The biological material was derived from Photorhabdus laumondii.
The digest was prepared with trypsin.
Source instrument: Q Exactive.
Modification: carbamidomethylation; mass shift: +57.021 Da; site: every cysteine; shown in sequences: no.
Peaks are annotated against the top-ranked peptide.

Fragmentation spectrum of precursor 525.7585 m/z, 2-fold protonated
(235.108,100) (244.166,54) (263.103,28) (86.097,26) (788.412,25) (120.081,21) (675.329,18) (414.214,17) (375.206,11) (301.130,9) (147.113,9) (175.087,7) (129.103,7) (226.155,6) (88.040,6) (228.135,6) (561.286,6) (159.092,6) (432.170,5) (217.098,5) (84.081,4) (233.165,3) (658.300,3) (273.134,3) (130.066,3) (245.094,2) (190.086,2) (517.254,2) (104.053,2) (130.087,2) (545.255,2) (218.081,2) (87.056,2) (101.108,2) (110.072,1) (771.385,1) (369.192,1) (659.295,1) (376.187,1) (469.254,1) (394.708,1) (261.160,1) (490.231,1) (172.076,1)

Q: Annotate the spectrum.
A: 147.113 [y(1) +K] | 244.166 [y(2) +P] | 375.206 [y(3) +M] | 561.286 [y(4) +W] | 675.329 [y(5) +N] | 788.412 [y(6) +L] | 394.708 [y(6)^2+] | 263.103 [b(2) +DF] | 376.187 [b(3) +L] | 490.231 [b(4) +N] | 129.103 [y(1)-18] | 130.087 [y(1)-17] | 226.155 [y(2)-18] | 771.385 [y(6)-17] | 245.094 [b(2)-18] | 658.300 [b(5)-18] | 88.040 [a(1)] | 235.108 [a(2)] | 228.135 [int(LN)] | 233.165 [int(FL-28)] | 261.160 [int(FL)] | 273.134 [int(NW-28)] | 301.130 [int(NW)] | 414.214 [int(LNW)] | 432.170 [int(NWM)] | 545.255 [int(LNWM)] | 84.081 [K-17 immonium] | 86.097 [L/I immonium] | 87.056 [N immonium] | 101.108 [K immonium] | 104.053 [M immonium] | 120.081 [F immonium] | 159.092 [W immonium] | 659.295 [b(5)-18 13C]

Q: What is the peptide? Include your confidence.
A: DFLNWMPK
Conf.: 99%
Other contenders: none in contention

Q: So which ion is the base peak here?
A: m/z 235.108 corresponds to a(2), i.e. the first 2 residues (DF), charge 1+, minus CO.

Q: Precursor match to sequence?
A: Since the calculated m/z is 525.7575, the error works out to +1.9 ppm.

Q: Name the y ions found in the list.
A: y1, y2, y3, y4, y5 and y6.

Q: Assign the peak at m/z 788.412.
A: m/z 788.412: y(6), the last 6 residues (LNWMPK), charge 1+.